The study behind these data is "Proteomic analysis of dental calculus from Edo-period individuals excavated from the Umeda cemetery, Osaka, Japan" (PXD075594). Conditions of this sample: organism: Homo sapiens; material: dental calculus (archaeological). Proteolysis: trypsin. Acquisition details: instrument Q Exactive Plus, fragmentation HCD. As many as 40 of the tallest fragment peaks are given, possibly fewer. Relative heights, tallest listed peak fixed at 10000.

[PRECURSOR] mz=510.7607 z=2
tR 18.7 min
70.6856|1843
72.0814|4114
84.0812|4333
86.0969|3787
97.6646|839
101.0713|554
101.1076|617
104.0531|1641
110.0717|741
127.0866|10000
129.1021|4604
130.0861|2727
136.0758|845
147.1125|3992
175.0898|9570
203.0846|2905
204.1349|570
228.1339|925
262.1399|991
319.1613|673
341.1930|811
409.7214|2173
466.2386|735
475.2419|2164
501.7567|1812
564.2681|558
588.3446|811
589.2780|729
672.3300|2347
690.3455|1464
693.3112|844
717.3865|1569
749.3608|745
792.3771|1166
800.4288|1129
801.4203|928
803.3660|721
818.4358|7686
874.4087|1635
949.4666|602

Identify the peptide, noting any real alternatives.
{"AMTERLGDK": "secure"}

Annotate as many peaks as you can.
147.11 = y1; 262.14 = y2; 319.16 = y3; 588.34 = y5; 717.39 = y6; 818.44 = y7; 409.72 = y7^2+; 949.47 = y8; 475.24 = y8^2+; 203.08 = b2; 589.28 = b5; 874.41 = b8; 129.10 = y1-H2O; 130.09 = y1-NH3; 800.43 = y7-H2O; 466.24 = y8-H2O^2+; 175.09 = a2; 501.76 = precursor-H2O^2+; 84.08 = Imm-K-NH3; 86.10 = Imm-L/I; 101.11 = Imm-K; 104.05 = Imm-M

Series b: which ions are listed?
b2, b5 and b8.

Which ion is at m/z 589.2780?
m/z: 589.2780 | Ion: b5 | Description: the first 5 residues (AMTER), charge 1+